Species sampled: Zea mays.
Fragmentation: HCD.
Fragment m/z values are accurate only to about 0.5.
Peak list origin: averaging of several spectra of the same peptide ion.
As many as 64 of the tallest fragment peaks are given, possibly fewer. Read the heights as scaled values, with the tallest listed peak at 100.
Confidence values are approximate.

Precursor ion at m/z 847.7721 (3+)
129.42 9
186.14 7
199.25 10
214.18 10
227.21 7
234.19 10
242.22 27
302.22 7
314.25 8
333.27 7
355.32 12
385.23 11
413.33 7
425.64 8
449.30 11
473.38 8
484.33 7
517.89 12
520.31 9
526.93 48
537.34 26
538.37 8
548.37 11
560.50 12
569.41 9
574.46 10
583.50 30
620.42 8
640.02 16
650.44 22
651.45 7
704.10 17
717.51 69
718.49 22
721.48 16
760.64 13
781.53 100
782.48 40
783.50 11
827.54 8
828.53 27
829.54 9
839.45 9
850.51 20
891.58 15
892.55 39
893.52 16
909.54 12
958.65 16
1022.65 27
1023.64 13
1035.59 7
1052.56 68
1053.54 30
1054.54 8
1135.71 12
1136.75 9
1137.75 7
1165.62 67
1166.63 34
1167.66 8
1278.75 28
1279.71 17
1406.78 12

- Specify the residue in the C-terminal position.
  K = lysine.

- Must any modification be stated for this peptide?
  Yes, the peptide has oxidation on M20.

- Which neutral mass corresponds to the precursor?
  The m/z less the proton mass (1.00728), all multiplied by 3, is 2540.294 Da.

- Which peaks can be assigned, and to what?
  186.14 a2+, 214.18 b2+, 234.19 y2+, 333.27 y3+, 520.31 b5-NH3+ or y5-NH3+, 526.93 b10++, 537.34 y5+ or b5+, 574.46 b11-H2O++, 583.50 b11++, 640.02 b12++, 650.44 b6+, 651.45 b6+ iso1, 704.10 b13++, 721.48 b7+, 760.64 b14++, 781.53 y7+, 782.48 y7+ iso1, 850.51 b8+, 891.58 y8-H2O+, 892.55 y8-NH3+, 893.52 y8-NH3+ iso1, 909.54 y8+, 1022.65 y9+, 1023.64 y9+ iso1, 1035.59 b10-NH3+, 1052.56 b10+, 1053.54 b10+ iso1, 1135.71 y10+, 1136.75 y10+ iso1, 1165.62 b11+, 1166.63 b11+ iso1, 1278.75 b12+, 1279.71 b12+ iso1, 1406.78 b13+

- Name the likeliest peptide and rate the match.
  NVGHEIAESDLLQLLQPFGM(ox)VSK, 99%

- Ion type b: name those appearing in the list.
  b2, b6, b7, b8, b10, b11, b12, b13 and b14.